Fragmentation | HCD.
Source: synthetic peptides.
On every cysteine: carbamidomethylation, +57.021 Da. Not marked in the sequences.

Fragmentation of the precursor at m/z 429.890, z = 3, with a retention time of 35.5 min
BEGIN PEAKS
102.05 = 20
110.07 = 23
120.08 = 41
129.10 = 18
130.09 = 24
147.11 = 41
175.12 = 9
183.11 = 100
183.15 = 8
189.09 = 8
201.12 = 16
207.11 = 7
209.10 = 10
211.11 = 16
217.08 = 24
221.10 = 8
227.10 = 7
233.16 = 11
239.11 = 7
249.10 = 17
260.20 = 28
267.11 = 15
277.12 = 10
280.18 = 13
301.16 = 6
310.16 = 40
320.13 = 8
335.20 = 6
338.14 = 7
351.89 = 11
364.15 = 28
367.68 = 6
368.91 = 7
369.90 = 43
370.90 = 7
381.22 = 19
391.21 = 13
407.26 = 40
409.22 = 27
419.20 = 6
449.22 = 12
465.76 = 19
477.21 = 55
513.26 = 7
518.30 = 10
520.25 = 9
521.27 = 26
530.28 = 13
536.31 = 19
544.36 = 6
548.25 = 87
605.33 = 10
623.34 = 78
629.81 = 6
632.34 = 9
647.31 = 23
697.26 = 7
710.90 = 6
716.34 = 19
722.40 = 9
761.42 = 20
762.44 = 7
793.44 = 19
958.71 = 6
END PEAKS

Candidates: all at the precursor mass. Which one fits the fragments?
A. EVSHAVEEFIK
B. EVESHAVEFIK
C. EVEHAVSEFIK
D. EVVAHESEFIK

EVEHAVSEFIK, candidate C. Looking at matched b and y ions, we get 5 for A, 6 for B, 9 for C and 6 for D.

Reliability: 0.99
Interpreted peaks: {"548.25": "b5-H2O+", "623.34": "y5+", "477.21": "b4-H2O+", "120.08": "immonium F", "147.11": "y1+", "407.26": "y3+", "260.20": "y2+", "364.15": "internal SEF", "521.27": "y9-H2O++", "217.08": "internal SE", "130.09": "y1-NH3+", "647.31": "b6-H2O+", "110.07": "immonium H", "102.05": "a1+", "465.76": "y8++", "793.44": "y7+", "536.31": "y4+", "129.10": "y1-H2O+", "249.10": "internal EH-H2O", "201.12": "a2+", "211.11": "b2-H2O+", "267.11": "internal EH", "530.28": "y9++", "605.33": "y5-H2O+", "209.10": "internal HA", "518.30": "y4-H2O+", "277.12": "internal EF", "722.40": "y6+", "189.09": "internal SE-CO", "320.13": "internal EHA-H2O", "239.11": "b4-H2O++", "338.14": "internal EHA", "367.68": "b7-H2O++"}